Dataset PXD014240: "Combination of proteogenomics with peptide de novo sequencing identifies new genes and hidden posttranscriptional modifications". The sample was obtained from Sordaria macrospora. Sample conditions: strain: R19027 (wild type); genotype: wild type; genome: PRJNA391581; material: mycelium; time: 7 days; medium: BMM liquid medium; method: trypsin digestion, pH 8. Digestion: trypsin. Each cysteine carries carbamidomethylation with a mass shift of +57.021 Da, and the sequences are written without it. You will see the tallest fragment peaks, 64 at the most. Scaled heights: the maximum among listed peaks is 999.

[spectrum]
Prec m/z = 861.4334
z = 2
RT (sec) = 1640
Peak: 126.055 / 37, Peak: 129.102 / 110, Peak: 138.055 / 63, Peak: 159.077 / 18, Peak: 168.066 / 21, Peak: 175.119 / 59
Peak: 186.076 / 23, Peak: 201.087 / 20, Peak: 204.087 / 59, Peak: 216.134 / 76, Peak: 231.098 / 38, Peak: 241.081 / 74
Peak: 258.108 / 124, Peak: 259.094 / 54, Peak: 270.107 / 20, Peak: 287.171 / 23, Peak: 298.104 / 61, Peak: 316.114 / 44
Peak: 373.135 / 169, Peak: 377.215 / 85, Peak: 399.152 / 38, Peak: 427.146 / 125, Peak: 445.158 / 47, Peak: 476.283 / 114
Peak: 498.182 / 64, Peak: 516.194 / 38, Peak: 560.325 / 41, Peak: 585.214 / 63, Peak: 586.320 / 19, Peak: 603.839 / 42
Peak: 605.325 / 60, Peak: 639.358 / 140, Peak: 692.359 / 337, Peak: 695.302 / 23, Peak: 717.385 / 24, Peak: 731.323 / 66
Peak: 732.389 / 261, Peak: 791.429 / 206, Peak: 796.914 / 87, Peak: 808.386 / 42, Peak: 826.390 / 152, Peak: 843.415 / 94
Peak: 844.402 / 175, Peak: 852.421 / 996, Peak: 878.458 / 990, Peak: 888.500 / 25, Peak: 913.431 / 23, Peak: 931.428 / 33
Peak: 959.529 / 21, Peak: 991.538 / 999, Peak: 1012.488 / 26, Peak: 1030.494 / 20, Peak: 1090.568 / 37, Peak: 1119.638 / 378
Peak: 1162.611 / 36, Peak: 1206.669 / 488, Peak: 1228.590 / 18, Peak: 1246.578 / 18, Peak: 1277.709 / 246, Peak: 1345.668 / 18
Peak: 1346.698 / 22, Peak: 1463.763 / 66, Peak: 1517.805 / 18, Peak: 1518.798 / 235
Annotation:
  175.119 y1 +R
  377.215 y3 +TT
  476.283 y4 +V
  605.325 y5 +E
  692.359 y6 +S
  791.429 y7 +V
  878.458 y8 +S
  991.538 y9 +L
  1119.638 y10 +K
  560.325 y10++
  1206.669 y11 +S
  603.839 y11++
  1277.709 y12 +A
  639.358 y12++
  1463.763 y14 +GE
  732.389 y14++
  796.914 y15++ +E
  259.094 b2 +EE
  316.114 b3 +G
  445.158 b4 +E
  516.194 b5 +A
  731.323 b7 +SK
  844.402 b8 +L
  931.428 b9 +S
  1246.578 b12 +VSE
  241.081 b2-H2O
  298.104 b3-H2O
  427.146 b4-H2O
  498.182 b5-H2O
  585.214 b6-H2O
  826.390 b8-H2O
  913.431 b9-H2O
  1012.488 b10-H2O
  231.098 a2
  852.421 prec-H2O++
  159.077 AS internal
  201.087 EA internal
  216.134 SK internal
  258.108 GEA internal
  287.171 ASK internal
Shortlist: {"EEGEASKLSVSEVTTR": "firm, 99%"}
PTMs: none
Molecular formula: C70H120N20O30
Precursor mass error: +2.5 ppm
Matched intensity: 85%
Bond coverage: 14 of 15
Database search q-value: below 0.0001
Precursor neutral mass: 1720.852 Da
Residues the ladder does not order: none